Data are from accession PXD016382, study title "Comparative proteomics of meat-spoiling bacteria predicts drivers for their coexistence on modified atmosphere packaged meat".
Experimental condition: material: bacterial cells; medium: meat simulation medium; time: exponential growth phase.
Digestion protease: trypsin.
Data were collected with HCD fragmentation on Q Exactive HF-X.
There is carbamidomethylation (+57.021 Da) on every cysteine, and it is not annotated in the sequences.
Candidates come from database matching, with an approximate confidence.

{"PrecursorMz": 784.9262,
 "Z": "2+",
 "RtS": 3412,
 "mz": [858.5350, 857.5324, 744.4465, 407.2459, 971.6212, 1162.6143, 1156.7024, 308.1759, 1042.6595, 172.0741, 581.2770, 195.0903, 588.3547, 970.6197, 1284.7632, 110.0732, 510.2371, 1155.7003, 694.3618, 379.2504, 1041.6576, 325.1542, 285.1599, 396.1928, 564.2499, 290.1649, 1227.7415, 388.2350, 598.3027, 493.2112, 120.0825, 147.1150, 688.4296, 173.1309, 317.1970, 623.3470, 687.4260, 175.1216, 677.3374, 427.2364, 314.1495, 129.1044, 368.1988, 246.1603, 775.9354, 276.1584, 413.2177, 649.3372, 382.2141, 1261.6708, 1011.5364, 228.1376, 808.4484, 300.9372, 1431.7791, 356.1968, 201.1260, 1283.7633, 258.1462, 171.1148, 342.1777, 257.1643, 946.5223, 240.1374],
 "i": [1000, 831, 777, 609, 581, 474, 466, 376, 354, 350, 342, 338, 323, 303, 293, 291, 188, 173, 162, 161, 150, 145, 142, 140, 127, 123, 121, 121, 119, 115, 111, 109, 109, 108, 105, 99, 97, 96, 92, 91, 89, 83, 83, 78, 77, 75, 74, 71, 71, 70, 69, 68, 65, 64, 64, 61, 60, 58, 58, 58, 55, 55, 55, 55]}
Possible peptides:
- HGLVPEDVVSFIEK	good
Modifications: none | Error: +8.4 ppm | Share of listed intensity explained: 25% | Bonds covered: 7 of 13 | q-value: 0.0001 | Protein match: Pyridoxal phosphate homeostasis protein (BTBSAS_30107, A0A1D2LWJ8) | Residues the ladder does not order: P5-V9, S10-I12
Assigned peaks: {"imm(H)": 110.07, "imm(F)": 120.08, "y1-18": 129.10, "y1": 147.12, "b2": 195.09, "y2-18": 258.15, "y2": 276.16, "b3-18": 290.16, "b3": 308.18, "a4": 379.25, "b4": 407.25, "y5": 623.35, "y10": 1162.61, "y11": 1261.67, "y13": 1431.78}
Likely also present: GNLGANAILGVSIAAAR (2+, m/z 784.46): b2 172.07, y1 175.12, y2 246.16, b3 285.16, y3 317.20, y4 388.24, b5 413.22, y6 588.35, b7 598.30, y7 687.43, y8 744.45, y9 857.53, y10 970.62, y11 1041.66, y12 1155.70, y14 1283.76